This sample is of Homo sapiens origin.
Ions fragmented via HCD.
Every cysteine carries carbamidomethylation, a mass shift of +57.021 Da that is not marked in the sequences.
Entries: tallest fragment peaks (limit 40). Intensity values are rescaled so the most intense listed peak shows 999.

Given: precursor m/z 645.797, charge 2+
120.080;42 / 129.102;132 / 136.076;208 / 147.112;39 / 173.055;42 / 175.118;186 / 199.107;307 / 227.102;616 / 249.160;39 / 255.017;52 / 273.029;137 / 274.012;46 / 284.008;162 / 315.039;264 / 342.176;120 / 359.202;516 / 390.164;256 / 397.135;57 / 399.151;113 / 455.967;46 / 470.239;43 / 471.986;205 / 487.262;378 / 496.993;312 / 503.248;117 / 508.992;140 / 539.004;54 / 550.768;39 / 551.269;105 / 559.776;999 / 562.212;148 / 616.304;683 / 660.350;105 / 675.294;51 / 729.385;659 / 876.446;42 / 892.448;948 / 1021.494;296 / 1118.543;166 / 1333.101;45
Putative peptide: GDPEYLEQPSR
Reliability: 0.99
PTMs: none
Molecular formula: C55H83N15O21
Theoretical neutral mass: 1289.5888 Da
Explained intensity: 77%
Bonds covered: 8 of 10
Source protein: Ubiquitin carboxyl-terminal hydrolase 25 (USP25, Q9UHP3)
Position in protein: 736-746
Neutral mass: 1289.579 Da
Residues the ladder does not order: G1-D2, P9-S10
Fragment annotation: immonium Y 136.076, b2 173.055, y1 175.118, internal PE-CO 199.107, internal PE 227.102, y3-NH3 342.176, y3 359.202, internal PEY 390.164, b4 399.151, y4-NH3 470.239, y4 487.262, internal PEYL 503.248, y9-H2O 2+ 550.768, y9 2+ 559.776, b5 562.212, y5 616.304, b6 675.294, y6 729.385, y7 892.448, y8 1021.494, y9 1118.543